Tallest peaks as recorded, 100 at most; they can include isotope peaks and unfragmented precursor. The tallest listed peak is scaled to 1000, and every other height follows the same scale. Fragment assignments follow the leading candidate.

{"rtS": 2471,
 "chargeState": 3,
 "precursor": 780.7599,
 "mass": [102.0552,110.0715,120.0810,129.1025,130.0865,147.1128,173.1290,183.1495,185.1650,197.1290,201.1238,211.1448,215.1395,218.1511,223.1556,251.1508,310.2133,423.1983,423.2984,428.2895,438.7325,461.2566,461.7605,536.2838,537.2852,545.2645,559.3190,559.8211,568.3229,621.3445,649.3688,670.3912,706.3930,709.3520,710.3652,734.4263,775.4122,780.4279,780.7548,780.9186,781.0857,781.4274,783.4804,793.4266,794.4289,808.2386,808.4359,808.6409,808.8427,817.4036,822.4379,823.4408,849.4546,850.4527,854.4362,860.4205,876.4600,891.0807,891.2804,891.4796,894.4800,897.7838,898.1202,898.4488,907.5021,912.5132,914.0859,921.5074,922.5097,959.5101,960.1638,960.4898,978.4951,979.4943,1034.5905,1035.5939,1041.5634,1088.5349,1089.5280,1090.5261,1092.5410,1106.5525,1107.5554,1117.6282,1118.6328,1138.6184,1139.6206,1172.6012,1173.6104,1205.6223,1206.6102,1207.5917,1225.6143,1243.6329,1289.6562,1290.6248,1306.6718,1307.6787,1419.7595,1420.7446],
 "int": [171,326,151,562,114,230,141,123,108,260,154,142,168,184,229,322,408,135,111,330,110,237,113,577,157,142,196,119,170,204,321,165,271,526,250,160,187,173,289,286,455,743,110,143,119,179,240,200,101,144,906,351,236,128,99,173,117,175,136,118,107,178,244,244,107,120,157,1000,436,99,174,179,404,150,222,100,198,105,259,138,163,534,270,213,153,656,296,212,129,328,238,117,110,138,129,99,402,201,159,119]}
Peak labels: [(147.1128, "y1"), (621.3445, "y5"), (734.4263, "y6"), (849.4546, "y7"), (978.4951, "y8"), (1106.5525, "y9"), (1205.6223, "y10"), (1306.6718, "y11"), (1419.7595, "y12"), (251.1508, "b2"), (709.3520, "b6"), (822.4379, "b7"), (921.5074, "b8"), (461.2566, "b8^2"), (1034.5905, "b9"), (568.3229, "b10^2"), (129.1025, "y1-H2O"), (130.0865, "y1-NH3"), (1088.5349, "y9-H2O"), (1089.5280, "y9-NH3"), (545.2645, "y9-NH3^2"), (1289.6562, "y11-NH3"), (1117.6282, "b10-H2O"), (559.3190, "b10-H2O^2"), (223.1556, "a2"), (780.7548, "prec^3"), (173.1290, "internal-TV-CO"), (197.1290, "internal-LT-H2O"), (201.1238, "internal-TV"), (215.1395, "internal-LT"), (102.0552, "imm E"), (110.0715, "imm H"), (461.7605, "b8^2+i"), (559.8211, "b10-H2O^2+i"), (781.0857, "prec^3+i"), (823.4408, "b7+i"), (850.4527, "y7+i"), (922.5097, "b8+i"), (979.4943, "y8+i"), (1035.5939, "b9+i"), (1090.5261, "y9-NH3+i"), (1107.5554, "y9+i"), (1118.6328, "b10-H2O+i"), (1307.6787, "y11+i")]
Top candidate: HLIETDLVLTVQEDITNMKK
How sure: confident, 99%
Mods: none
Calculated monoisotopic mass: 2339.2406 Da
Explained intensity: 52%
Bonds covered: 12 of 19
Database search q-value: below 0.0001
Observed mass: 2339.258 Da

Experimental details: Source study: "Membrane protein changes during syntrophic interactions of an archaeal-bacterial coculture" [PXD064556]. The study's record names Nitratidesulfovibrio vulgaris str. Hildenborough and Methanococcus maripaludis S2. Recorded for this sample: treatment: monoculture; material: whole cells; medium: CCMA medium, anaerobic, 37 °C; time: stationary phase. The proteins were cleaved with trypsin. Recorded with HCD fragmentation (instrument: Orbitrap Exploris 480).